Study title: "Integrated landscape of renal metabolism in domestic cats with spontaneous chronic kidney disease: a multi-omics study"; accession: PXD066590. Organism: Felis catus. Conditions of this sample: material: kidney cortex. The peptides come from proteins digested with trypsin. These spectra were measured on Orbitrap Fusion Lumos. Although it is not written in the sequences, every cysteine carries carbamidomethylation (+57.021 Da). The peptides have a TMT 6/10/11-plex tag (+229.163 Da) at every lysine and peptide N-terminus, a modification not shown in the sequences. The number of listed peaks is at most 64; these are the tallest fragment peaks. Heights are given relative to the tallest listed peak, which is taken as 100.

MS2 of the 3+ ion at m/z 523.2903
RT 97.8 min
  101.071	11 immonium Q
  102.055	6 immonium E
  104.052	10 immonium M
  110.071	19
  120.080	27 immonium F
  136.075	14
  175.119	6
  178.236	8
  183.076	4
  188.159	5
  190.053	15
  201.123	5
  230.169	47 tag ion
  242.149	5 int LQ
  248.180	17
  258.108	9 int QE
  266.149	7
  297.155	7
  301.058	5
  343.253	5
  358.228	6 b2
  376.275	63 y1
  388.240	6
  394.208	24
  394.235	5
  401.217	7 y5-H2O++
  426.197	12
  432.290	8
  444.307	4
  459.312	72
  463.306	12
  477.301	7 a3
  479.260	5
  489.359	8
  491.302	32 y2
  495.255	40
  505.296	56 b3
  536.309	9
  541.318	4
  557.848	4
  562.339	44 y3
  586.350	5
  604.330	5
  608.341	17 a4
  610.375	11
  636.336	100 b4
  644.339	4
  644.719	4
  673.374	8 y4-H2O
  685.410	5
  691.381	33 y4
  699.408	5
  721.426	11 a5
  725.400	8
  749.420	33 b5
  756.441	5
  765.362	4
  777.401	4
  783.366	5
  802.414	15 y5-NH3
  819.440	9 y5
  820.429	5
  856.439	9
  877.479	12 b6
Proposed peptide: AGFMLQEADK [99%]
Modifications: only the fixed ones | Precursor mass error: +0.6 ppm | Intensity explained: 58% | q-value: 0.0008 | Stretches of unproven order: A1-G2